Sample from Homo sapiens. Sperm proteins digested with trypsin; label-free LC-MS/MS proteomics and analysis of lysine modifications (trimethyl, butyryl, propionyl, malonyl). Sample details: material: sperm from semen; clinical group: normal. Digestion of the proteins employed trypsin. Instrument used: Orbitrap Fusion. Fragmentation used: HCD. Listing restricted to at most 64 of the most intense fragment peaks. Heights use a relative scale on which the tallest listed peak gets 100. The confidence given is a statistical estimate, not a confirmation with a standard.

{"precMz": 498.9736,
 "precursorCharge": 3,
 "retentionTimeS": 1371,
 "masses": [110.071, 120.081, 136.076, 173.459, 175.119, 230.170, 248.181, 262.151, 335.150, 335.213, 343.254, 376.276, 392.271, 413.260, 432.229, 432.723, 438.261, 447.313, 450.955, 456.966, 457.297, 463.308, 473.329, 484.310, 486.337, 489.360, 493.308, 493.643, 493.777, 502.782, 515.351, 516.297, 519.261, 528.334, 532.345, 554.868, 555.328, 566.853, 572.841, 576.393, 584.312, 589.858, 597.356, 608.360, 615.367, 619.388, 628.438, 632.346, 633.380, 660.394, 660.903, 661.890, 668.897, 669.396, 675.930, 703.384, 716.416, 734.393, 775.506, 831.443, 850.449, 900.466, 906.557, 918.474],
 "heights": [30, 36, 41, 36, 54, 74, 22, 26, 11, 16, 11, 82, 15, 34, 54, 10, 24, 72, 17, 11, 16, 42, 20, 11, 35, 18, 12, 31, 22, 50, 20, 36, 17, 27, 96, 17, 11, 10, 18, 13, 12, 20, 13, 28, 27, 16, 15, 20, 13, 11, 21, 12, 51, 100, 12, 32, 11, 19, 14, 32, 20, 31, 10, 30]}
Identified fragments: 120.081 is imm. F | 175.119 is y1 | 230.170 is tag ion | 432.229 is b2 | 515.351 is y2-NH3 | 519.261 is b3 | 532.345 is y7^2 | 589.858 is y8^2 | 628.438 is y3-NH3 | 632.346 is b4 | 660.903 is b8^2 | 703.384 is b5 | 775.506 is y4-NH3 | 850.449 is b6
Possible sequences: {"[TMT6plex]-SN[Deamidated]SLAFIK[TMT6plex]R": "firm, 99%"}
PTMs: a TMT 6/10/11-plex tag on the N-terminus, deamidation on N2 and a TMT 6/10/11-plex tag on K8
Formula: C62[13C]8H117N15[15N]2O18
Precursor error: +1.2 ppm
Bond coverage: 7 of 8
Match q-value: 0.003
Measured neutral mass: 1493.899 Da